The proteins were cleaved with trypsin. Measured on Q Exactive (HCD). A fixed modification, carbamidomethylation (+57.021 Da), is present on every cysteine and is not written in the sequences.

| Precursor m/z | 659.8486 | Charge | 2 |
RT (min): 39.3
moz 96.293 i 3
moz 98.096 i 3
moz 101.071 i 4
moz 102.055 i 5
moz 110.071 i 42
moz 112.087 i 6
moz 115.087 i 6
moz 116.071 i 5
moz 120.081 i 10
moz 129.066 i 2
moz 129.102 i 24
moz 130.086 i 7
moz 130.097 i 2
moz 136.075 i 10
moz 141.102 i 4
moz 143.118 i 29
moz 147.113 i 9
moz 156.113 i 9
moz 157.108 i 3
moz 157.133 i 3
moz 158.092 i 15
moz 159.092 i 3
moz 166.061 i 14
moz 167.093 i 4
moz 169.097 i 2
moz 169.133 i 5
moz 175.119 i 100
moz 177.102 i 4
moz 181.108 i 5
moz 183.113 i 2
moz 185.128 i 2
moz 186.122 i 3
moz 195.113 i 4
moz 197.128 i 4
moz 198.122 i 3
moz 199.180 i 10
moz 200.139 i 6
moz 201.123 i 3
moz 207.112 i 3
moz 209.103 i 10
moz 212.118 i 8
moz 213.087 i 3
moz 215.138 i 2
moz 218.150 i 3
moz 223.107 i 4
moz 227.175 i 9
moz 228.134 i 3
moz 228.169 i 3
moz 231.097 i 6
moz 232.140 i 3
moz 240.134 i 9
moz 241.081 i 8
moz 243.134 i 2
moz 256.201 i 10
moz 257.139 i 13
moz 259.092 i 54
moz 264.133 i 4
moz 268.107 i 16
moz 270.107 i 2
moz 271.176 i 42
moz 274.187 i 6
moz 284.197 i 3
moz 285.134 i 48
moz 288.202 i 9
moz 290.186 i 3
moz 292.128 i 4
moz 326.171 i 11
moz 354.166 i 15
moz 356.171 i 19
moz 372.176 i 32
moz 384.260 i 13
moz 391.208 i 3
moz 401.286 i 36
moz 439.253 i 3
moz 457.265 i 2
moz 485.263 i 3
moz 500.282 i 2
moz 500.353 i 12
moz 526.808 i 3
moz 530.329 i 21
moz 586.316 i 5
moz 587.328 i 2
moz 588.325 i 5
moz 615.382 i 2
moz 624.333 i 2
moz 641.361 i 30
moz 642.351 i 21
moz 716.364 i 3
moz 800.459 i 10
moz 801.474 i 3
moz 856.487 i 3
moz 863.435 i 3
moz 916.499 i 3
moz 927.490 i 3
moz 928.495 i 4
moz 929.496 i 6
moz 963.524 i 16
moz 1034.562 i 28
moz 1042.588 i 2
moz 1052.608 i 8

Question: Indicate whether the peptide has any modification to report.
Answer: No.

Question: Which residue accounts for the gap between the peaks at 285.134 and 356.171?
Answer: Observed difference: 71.037. Matching residue: alanine (A). Residue mass: 71.037.

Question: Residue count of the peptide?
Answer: 11 residues.

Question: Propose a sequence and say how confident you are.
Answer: FHAYGQDLIVR (prob. 99%)

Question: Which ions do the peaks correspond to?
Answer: 175.119 y1, 274.187 y2, 500.353 y4, 615.382 y5, 800.459 y7, 963.524 y8, 1034.562 y9, 586.316 y10++, 285.134 b2, 356.171 b3, 157.108 y1-H2O, 158.092 y1-NH3, 257.139 a2, 292.128 int AYG, 101.071 Q immonium, 110.071 H immonium, 112.087 R-NH3 immonium, 120.081 F immonium, 136.075 Y immonium

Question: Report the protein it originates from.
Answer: Translocation and assembly module subunit TamB (tamB, P39321), residues 1075 to 1085.